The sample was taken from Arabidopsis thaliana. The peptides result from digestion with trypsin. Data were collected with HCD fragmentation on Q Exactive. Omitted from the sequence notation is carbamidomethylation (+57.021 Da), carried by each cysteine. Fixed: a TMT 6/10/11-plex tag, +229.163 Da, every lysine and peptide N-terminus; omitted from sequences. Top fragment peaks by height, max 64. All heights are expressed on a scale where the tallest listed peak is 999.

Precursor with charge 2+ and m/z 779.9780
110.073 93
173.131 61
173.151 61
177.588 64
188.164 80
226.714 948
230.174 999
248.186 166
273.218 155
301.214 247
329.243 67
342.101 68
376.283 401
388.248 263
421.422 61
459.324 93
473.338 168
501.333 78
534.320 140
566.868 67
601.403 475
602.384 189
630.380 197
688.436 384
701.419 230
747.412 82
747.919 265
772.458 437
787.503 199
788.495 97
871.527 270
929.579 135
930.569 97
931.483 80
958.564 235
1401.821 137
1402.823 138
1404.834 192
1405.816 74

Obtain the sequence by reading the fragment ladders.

Given a precursor m/z of 779.9780 and a charge of 2+, the neutral mass equals 1557.941 Da.

Start at 19.018 (water plus a proton) and follow the y series from the C-terminus:
y1 376.283: +357.265 = K(+229.16)
y3 601.403: +225.120 = tentatively P + Q, order unknown
y4 688.436: +87.033 = S
y5 787.503: +99.067 = V
y7 929.579: +142.076 = perhaps A + A
Subtract the last y ion from the whole peptide (MH+): 629.37 = a stretch that the mass alone does not identify

Take a proton (1.007) as the start and read the b series from the N-terminus:
b1 301.214: +300.207 = A with the terminal +229.16
b2 388.248: +87.034 = S
b3 501.333: +113.085 = L/I
b4 630.380: +129.047 = E
b5 701.419: +71.039 = A
b6 772.458: +71.039 = A
b7 871.527: +99.069 = V
b8 958.564: +87.037 = S
Difference between MH+ less water and the last b ion: 582.37 = a stretch that the mass alone does not identify

Putting the steps together: ASLEAAVS[225.120 Da]K. This is not a full sequence. L stands for leucine or isoleucine, which have the same mass.

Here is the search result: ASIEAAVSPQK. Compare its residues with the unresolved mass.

225.120: PQ, 225.111 by calculation
Calculated mass 1557.913 Da; observed 1557.941 Da.

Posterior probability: 99%
Peak identities: 230.174 is intact tag, 601.403 is y3, 772.458 is b6, 376.283 is y1, 688.436 is y4, 871.527 is b7, 388.248 is b2, 301.214 is b1, 958.564 is b8, 701.419 is b5, 787.503 is y5, 630.380 is b4, 602.384 is a4, 473.338 is a3, 273.218 is a1, 929.579 is y7, 930.569 is a8, 788.495 is y5+i, 501.333 is b3